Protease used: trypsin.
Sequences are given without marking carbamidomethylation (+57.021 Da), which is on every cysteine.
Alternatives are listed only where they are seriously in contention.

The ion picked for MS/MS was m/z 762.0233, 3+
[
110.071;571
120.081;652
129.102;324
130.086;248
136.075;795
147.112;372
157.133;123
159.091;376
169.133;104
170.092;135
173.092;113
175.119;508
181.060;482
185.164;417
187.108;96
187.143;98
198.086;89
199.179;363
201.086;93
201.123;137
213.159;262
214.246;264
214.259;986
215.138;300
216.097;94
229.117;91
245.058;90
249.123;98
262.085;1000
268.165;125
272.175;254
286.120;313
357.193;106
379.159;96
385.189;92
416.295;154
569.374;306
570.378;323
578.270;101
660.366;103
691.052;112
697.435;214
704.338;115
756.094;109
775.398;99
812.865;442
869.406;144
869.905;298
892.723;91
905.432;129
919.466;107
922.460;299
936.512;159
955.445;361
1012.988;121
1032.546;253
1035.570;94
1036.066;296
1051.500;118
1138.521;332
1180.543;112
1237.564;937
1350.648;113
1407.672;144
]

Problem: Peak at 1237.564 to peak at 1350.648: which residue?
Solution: Gap 113.084: leucine or isoleucine (L/I), residue mass 113.084.

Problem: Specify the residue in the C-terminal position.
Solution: Residue: arginine (R).

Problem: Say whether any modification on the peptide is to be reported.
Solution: Yes, this peptide has oxidation on M2.

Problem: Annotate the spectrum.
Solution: 175.119 y1 +R, 416.295 y3 +KL, 660.366 y5 +ED, 775.398 y6 +D, 922.460 y7 +F, 1051.500 y8 +E, 1180.543 y9 +E, 1237.564 y10 +G, 1350.648 y11 +I, 1407.672 y12 +G, 704.338 y12^2+, 812.865 y14^2+ +GC, 869.406 y15^2+ +L, 955.445 y17^2+ +TA, 262.085 b2 +NM(ox), 905.432 y7-NH3, 198.086 b2-CH4SO, 245.058 b2-NH3, 120.081 F immonium, 869.905 y15^2+ isotope

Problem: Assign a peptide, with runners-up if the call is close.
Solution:
1) NM(ox)ITALGCGIGEEFDEDKLR	99%

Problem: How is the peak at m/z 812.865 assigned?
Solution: What appears at m/z 812.865 is y14^2+, namely the last 14 residues (GCGIGEEFDEDKLR), charge 2+.

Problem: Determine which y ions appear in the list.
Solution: y1, y3, y5, y6, y7, y8, y9, y10, y11, y12, y14, y15 and y17.

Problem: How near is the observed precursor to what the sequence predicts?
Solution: Theory gives m/z 762.0243; the error is then -1.3 ppm.